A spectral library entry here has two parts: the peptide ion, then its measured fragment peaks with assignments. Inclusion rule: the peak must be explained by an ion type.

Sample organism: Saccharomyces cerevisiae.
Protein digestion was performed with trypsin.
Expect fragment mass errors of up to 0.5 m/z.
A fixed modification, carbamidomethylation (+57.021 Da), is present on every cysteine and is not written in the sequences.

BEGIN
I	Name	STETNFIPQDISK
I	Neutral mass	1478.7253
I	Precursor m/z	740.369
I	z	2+
MZ|Int.|ion
947.56|0.071|y8
801.49|0.097|y7 iso1
800.49|0.305|y7
794.41|0.039|b7 iso1
793.42|0.113|b7
776.40|0.046|b7-NH3
688.40|0.311|y6 iso1
687.41|1.000|y6
680.33|0.068|b6
663.30|0.099|b6-NH3
662.32|0.055|b6-H2O
590.36|0.043|y5
419.22|0.040|b4
391.21|0.048|a4
300.16|0.152|b3-H2O
END
Confidence: 99%

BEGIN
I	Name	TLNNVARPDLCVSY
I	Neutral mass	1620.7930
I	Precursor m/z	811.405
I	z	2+
MZ|Int.|ion
1080.57|0.140|y9
981.54|0.135|b9
854.43|0.143|y7 iso1
853.41|0.320|y7
802.43|0.183|precursor-H2O 2+
769.47|0.696|b7
677.39|1.000|b12 2+
627.85|0.792|b11 2+
542.32|0.338|b5
528.25|0.361|y4
525.31|0.263|b5-NH3
524.32|0.221|b5-H2O
514.33|0.278|a5
443.27|0.172|b4
368.22|0.283|y3
329.22|0.243|b3
269.16|0.265|y2
END
Confidence: 99%